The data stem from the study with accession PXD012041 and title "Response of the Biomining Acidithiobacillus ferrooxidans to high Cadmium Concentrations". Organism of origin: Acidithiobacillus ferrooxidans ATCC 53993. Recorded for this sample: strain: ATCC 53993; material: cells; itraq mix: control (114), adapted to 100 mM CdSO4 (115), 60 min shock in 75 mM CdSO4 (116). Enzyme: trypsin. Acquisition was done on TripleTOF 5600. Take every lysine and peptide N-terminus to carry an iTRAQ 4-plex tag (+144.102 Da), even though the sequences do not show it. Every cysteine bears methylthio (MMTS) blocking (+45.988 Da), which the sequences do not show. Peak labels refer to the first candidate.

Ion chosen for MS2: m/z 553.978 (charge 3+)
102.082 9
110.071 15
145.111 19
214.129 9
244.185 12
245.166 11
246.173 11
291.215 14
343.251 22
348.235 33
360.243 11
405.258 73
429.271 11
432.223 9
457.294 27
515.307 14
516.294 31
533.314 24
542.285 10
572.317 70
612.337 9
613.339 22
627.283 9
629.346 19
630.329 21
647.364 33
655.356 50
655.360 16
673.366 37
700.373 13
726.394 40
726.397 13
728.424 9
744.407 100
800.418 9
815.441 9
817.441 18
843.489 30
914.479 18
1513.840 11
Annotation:
y1+: 291.215
y2+: 348.235
y3+: 405.258
y4+: 533.314
y5+: 647.364
b2+: 343.251
b3+: 457.294
b4+: 572.317
b5+: 673.366
b6+: 744.407
y4-H2O+: 515.307
y4-NH3+: 516.294
y5-NH3+: 630.329
y13-NH3++: 700.373
b5-H2O+: 655.356
b6-H2O+: 726.394
intact tag: 145.111
ID: VVNDTAVAVNQGGK
Match confidence: 0.99
PTMs: only the fixed ones
Calculated monoisotopic mass: 1658.9195 Da
Backbone bonds with an ion: 10 of 13
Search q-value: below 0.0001
Observed mass: 1658.912 Da
Stretches of unproven order: V1-V2, V7-V9